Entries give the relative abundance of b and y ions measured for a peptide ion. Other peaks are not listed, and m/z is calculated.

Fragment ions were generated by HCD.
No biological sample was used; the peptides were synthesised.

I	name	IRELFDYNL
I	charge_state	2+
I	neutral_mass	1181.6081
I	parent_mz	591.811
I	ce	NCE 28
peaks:
132.102:110 (y1+)
246.145:183 (y2+)
270.192:35 (b2+)
330.197:5 (b5++)
387.711:76 (b6++)
399.235:32 (b3+)
409.208:24 (y3+)
469.243:38 (b7++)
512.319:148 (b4+)
526.264:30 (b8++)
659.388:247 (b5+)
671.304:5 (y5+)
774.414:999 (b6+)
937.478:539 (b7+)
1051.521:331 (b8+)
1069.531:15 (y8+)
$$$$

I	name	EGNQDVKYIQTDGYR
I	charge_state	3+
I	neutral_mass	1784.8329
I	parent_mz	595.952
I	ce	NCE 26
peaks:
175.119:41 (y1+)
187.071:36 (b2+)
255.619:8 (y4++)
301.114:37 (b3+)
306.143:75 (y5++)
338.182:20 (y2+)
370.172:74 (y6++)
395.204:342 (y3+)
426.714:40 (y7++)
429.173:28 (b4+)
467.717:47 (b8++)
508.246:15 (y8++)
510.231:316 (y4+)
524.259:13 (b9++)
544.200:29 (b5+)
572.293:302 (y9++)
588.288:17 (b10++)
611.278:999 (y5+)
621.828:300 (y10++)
643.268:36 (b6+)
679.341:440 (y11++)
739.337:858 (y6+)
743.370:153 (y12++)
771.363:32 (b7+)
800.392:101 (y13++)
828.902:97 (y14++)
852.421:112 (y7+)
934.427:94 (b8+)
1015.484:111 (y8+)
1047.510:40 (b9+)
1143.579:11 (y9+)
1175.569:7 (b10+)
$$$$

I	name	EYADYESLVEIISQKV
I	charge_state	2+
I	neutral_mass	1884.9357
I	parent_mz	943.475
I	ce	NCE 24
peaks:
246.181:279 (y2+)
293.113:307 (b2+)
364.150:79 (b3+)
374.240:78 (y3+)
461.272:999 (y4+)
479.177:225 (b4+)
574.356:398 (y5+)
642.241:170 (b5+)
687.440:226 (y6+)
704.390:17 (y12++)
771.283:121 (b6+)
816.483:488 (y7+)
858.315:69 (b7+)
915.551:405 (y8+)
971.399:152 (b8+)
1028.635:187 (y9+)
1070.468:165 (b9+)
1115.667:475 (y10+)
1199.510:124 (b10+)
1244.710:377 (y11+)
1312.594:138 (b11+)
1407.773:164 (y12+)
1425.678:85 (b12+)
1522.800:159 (y13+)
1593.837:140 (y14+)
$$$$

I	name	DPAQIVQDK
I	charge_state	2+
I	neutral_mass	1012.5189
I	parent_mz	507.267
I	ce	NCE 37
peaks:
147.113:231 (y1+)
213.087:907 (b2+)
262.140:648 (y2+)
284.124:588 (b3+)
390.198:564 (y3+)
412.183:331 (b4+)
449.753:143 (y8++)
489.267:999 (y4+)
525.267:93 (b5+)
602.351:639 (y5+)
624.335:41 (b6+)
730.409:357 (y6+)
801.446:586 (y7+)
898.499:9 (y8+)
$$$$

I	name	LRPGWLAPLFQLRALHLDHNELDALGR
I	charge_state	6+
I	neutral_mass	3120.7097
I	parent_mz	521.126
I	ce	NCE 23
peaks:
173.116:13 (y3++)
175.119:8 (y1+)
208.634:14 (y4++)
232.140:82 (y2+)
266.148:15 (y5++)
270.192:79 (b2+)
305.677:162 (b5++)
322.690:14 (y6++)
345.224:78 (y3+)
362.219:468 (b6++)
397.737:999 (b7++)
416.262:116 (y4+)
418.214:5 (y11+++)
424.267:30 (b4+)
444.233:18 (y8++)
446.264:10 (b8++)
512.762:29 (y9++)
525.274:19 (y14+++)
531.289:233 (y5+)
570.276:9 (y10++)
577.308:10 (y15+++)
610.346:405 (b5+)
615.003:16 (y16+++)
626.818:20 (y11++)
644.373:85 (y6+)
657.689:24 (y17+++)
706.712:188 (y18+++)
723.430:306 (b6+)
744.406:113 (y19+++)
745.760:12 (b19+++)
773.415:16 (y7+)
776.757:71 (y20+++)
794.467:122 (b7+)
800.436:8 (y21+++)
887.458:8 (y8+)
$$$$

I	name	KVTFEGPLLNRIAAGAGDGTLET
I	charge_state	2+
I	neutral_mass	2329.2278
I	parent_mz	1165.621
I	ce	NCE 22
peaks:
329.218:15 (b3+)
476.287:32 (b4+)
520.261:45 (y5+)
605.329:187 (b5+)
662.351:74 (b6+)
692.310:80 (y7+)
763.347:28 (y8+)
819.970:35 (b16++)
820.368:114 (y9+)
848.481:55 (b17++)
872.488:41 (b8+)
891.405:110 (y10+)
905.994:960 (b18++)
934.505:43 (b19++)
962.443:73 (y11+)
985.029:172 (b20++)
1041.571:364 (b21++)
1052.039:73 (y21++)
1101.574:37 (y22++)
1106.092:999 (b22++)
1345.671:33 (y14+)
1439.837:40 (b13+)
$$$$

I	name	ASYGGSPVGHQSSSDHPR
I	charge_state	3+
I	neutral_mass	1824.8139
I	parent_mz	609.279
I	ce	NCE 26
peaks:
159.076:105 (b2+)
175.119:3 (y1+)
205.119:3 (y3++)
272.172:26 (y2+)
322.140:14 (b3+)
379.161:44 (b4+)
393.180:2 (y7++)
409.231:92 (y3+)
436.183:10 (b5+)
457.210:8 (y8++)
457.212:8 (b10++)
523.215:19 (b6+)
525.739:11 (y9++)
554.250:62 (y10++)
603.784:11 (y11++)
611.290:7 (y5+)
652.311:461 (y12++)
695.827:106 (y13++)
698.322:13 (y6+)
719.336:3 (b8+)
724.337:305 (y14++)
752.848:999 (y15++)
777.832:3 (b16++)
785.354:34 (y7+)
826.358:14 (b17++)
834.380:437 (y16++)
877.896:59 (y17++)
913.412:19 (y8+)
913.416:19 (b10+)
1050.471:3 (y9+)
1107.493:8 (y10+)
$$$$

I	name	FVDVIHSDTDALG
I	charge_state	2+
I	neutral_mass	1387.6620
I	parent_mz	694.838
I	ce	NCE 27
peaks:
189.123:273 (y2+)
247.144:150 (b2+)
260.160:12 (y3+)
362.171:88 (b3+)
461.239:32 (b4+)
565.262:225 (b10++)
600.780:110 (b11++)
711.382:45 (b6+)
798.414:21 (b7+)
815.353:25 (y8+)
913.441:35 (b8+)
928.437:19 (y9+)
1014.489:33 (b9+)
1129.516:235 (b10+)
1142.532:104 (y11+)
1200.553:999 (b11+)
$$$$

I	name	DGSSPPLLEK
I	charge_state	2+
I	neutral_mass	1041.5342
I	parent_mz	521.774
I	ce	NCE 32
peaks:
147.113:75 (y1+)
173.056:205 (b2+)
260.088:142 (b3+)
276.155:50 (y2+)
300.192:8 (y5++)
347.120:17 (b4+)
348.718:308 (y6++)
389.239:61 (y3+)
392.234:34 (y7++)
464.261:3 (y9++)
502.324:23 (y4+)
599.376:258 (y5+)
654.309:6 (b7+)
696.429:999 (y6+)
767.393:7 (b8+)
783.461:276 (y7+)
870.493:71 (y8+)
927.515:5 (y9+)
$$$$

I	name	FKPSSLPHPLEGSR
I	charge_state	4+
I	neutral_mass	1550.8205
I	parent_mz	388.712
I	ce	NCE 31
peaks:
175.119:183 (y1+)
262.151:23 (y2+)
276.171:52 (b2+)
319.172:154 (y3+)
329.680:81 (y6++)
398.209:122 (y7++)
446.735:53 (y8++)
447.745:13 (b8++)
448.215:115 (y4+)
547.287:47 (b5+)
561.299:80 (y5+)
658.352:999 (y6+)
660.372:72 (b6+)
795.411:23 (y7+)
892.464:31 (y8+)
$$$$